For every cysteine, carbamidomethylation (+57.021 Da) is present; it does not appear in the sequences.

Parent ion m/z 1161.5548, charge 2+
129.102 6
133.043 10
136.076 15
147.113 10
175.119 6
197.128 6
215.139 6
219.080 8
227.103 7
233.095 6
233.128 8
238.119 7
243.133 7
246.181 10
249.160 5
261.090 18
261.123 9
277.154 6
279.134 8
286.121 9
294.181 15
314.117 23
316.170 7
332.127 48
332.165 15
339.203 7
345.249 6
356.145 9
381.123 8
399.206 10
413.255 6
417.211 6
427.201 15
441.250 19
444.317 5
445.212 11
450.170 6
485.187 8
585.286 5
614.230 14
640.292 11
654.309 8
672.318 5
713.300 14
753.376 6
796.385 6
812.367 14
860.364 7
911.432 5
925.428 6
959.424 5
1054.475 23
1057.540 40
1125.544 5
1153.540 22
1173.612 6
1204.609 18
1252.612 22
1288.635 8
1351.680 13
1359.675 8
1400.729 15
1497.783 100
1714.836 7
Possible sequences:
- EMALYGCPPVFPEEEEVVVK (99%)
Modified residues: only the fixed ones
Theoretical neutral mass: 2321.0960 Da
Mass error: -0.4 ppm
Bond coverage: 12 of 19
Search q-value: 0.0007
Annotation:
129.102 6 y1-H2O
133.043 10 Imm-C(cam)
136.076 15 Imm-Y
147.113 10 y1
175.119 6 unassigned
197.128 6 int(PV)
215.139 6 unassigned
219.080 8 unassigned
227.103 7 int(PE)
233.095 6 a2
233.128 8 unassigned
238.119 7 unassigned
243.133 7 unassigned
246.181 10 y2
249.160 5 int(LY-CO)
261.090 18 b2
261.123 9 unassigned
277.154 6 int(LY)
279.134 8 unassigned
286.121 9 unassigned
294.181 15 int(PPV)
314.117 23 b3-H2O
316.170 7 int(MAL)
332.127 48 b3
332.165 15 unassigned
339.203 7 unassigned
345.249 6 y3
356.145 9 int(PEE)
381.123 8 int(YGC)
399.206 10 unassigned
413.255 6 unassigned
417.211 6 unassigned
427.201 15 b4-H2O
441.250 19 int(PPVF)
444.317 5 y4
445.212 11 b4
450.170 6 unassigned
485.187 8 int(PEEE)
585.286 5 unassigned
614.230 14 int(PEEEE)
640.292 11 unassigned
654.309 8 unassigned
672.318 5 unassigned
713.300 14 int(PEEEEV)
753.376 6 unassigned
796.385 6 unassigned
812.367 14 unassigned
860.364 7 unassigned
911.432 5 unassigned
925.428 6 unassigned
959.424 5 unassigned
1054.475 23 unassigned
1057.540 40 y9
1125.544 5 unassigned
1153.540 22 unassigned
1173.612 6 unassigned
1204.609 18 y10
1252.612 22 unassigned
1288.635 8 unassigned
1351.680 13 unassigned
1359.675 8 unassigned
1400.729 15 y12
1497.783 100 y13
1714.836 7 y15

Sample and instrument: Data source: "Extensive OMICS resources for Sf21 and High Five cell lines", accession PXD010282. The study covers Spodoptera frugiperda and Trichoplusia ni. The sample: strain: Sf21; material: cells; extract: tryptic peptides, high pH reversed-phase prefractionated; method: MaxQuant Andromeda peak list, HCD FTMS. Digest: trypsin. Peaks come from MaxQuant's processed lists, in which most multiply charged fragments are given as 1+.